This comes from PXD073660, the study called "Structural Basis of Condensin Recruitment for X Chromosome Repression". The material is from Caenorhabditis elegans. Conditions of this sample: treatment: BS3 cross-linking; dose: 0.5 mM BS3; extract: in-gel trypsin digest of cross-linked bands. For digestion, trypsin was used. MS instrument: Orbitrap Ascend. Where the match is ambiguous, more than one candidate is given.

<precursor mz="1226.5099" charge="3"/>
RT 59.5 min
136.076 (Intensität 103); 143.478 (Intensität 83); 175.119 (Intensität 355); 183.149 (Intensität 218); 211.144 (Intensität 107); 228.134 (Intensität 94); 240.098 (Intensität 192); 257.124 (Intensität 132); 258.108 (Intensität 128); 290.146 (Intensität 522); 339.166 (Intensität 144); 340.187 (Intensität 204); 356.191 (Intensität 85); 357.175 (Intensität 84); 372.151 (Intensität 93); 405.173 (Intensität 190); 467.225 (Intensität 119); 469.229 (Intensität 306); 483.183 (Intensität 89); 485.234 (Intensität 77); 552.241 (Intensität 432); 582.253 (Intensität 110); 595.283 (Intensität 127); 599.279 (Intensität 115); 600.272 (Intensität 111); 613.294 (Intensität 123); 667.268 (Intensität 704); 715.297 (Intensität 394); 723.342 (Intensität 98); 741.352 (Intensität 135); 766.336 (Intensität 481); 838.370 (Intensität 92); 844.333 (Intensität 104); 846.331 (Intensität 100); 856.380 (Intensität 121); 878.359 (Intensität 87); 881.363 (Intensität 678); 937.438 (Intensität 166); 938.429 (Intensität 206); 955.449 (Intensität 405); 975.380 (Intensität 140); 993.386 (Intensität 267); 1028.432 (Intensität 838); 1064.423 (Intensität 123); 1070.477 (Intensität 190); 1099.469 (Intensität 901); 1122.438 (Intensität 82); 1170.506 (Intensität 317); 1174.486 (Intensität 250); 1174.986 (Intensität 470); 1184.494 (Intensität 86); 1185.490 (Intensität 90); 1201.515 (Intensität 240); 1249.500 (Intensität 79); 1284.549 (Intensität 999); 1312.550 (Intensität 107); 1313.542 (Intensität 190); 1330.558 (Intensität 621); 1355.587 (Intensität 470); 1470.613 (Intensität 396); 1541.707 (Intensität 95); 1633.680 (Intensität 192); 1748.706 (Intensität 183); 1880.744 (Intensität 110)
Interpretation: EQVQQQDVDMEPIEEMDYDAGGAAFDVDFDDR
Confidence in the match: 0.99
Mods: none | Chemical formula: C154H225N39O62S2 | Matched intensity: 90% | Backbone bonds with an ion: 25 of 31 | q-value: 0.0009 | Protein match: Condensin complex subunit dpy-26 (dpy-26, G5EGE9) | Organism: Caenorhabditis elegans | Neutral mass: 3676.508 Da | Residues the ladder does not order: E1-Q2, P12-M16
Matched peaks: imm(Y) (136.076), y1 (175.119), int PI-CO (183.149), int PI (211.144), int QV (228.134), b2-H2O (240.098), int QQ (257.124), b2 (258.108), y2 (290.146), b3-H2O (339.166), int EPI (340.187), int QVQ (356.191), b3 (357.175), int QQD (372.151), y3 (405.173), b4-H2O (467.225), int EPIE (469.229), b4 (485.234), y4 (552.241), b5-H2O (595.283), int PIEEM (600.272), b5 (613.294), y5 (667.268), int PIEEMD (715.297), b6-H2O (723.342), b6 (741.352), y6 (766.336), b7-H2O (838.370), b7 (856.380), y7 (881.363), b8-H2O (937.438), b8-NH3 (938.429), b8 (955.449), y8 (1028.432), b9 (1070.477), y9 (1099.469), y10 (1170.506), y21^2 (1174.486), y21^2 13C (1174.986), b10-NH3 (1184.494), b10-NH3 13C (1185.490), b10 (1201.515), y12 (1284.549), b11-H2O (1312.550), b11-NH3 (1313.542), b11 (1330.558), y13 (1355.587), y14 (1470.613), y15 (1633.680), y16 (1748.706)